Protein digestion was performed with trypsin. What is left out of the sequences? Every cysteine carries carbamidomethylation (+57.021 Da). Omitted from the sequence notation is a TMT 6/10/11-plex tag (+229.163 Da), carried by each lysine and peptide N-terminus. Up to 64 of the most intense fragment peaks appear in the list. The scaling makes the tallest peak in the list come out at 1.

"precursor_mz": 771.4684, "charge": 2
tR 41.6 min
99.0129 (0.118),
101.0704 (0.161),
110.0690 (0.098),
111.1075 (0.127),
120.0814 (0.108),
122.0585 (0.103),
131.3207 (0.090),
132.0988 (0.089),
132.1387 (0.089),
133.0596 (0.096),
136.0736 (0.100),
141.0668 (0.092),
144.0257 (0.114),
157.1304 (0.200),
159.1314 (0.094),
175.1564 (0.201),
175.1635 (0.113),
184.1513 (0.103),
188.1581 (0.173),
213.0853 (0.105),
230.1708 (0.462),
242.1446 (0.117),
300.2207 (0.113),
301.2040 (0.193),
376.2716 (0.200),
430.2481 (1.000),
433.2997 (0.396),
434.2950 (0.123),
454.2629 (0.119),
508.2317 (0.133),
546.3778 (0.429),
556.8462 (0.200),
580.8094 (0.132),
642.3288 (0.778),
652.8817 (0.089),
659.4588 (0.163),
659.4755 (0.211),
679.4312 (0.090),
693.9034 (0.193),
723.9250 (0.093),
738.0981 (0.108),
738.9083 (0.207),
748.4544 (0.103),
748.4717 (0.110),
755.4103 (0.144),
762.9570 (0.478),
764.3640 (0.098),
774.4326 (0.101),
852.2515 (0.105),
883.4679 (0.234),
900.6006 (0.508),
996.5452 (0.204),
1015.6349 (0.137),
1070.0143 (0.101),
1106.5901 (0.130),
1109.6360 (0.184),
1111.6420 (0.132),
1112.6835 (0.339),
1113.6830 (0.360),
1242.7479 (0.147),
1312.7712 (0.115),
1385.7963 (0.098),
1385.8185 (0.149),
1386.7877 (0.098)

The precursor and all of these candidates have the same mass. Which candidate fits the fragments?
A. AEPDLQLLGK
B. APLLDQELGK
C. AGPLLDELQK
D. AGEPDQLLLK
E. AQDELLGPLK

The answer is A.

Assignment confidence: 0.99
Peak assignments:
* 430.2481 = b2
* 642.3288 = b4
* 900.6006 = y6
* 762.9570 = parent-NH3++
* 230.1708 = whole tag
* 546.3778 = y3
* 433.2997 = y2
* 1113.6830 = y8 isotope
* 1112.6835 = y8
* 883.4679 = b6
* 996.5452 = b7
* 376.2716 = y1
* 556.8462 = y8++
* 301.2040 = b1
* 1109.6360 = b8
* 659.4588 = y4
* 101.0704 = imm. Q
* 755.4103 = b5
* 1015.6349 = y7
* 213.0853 = int. PD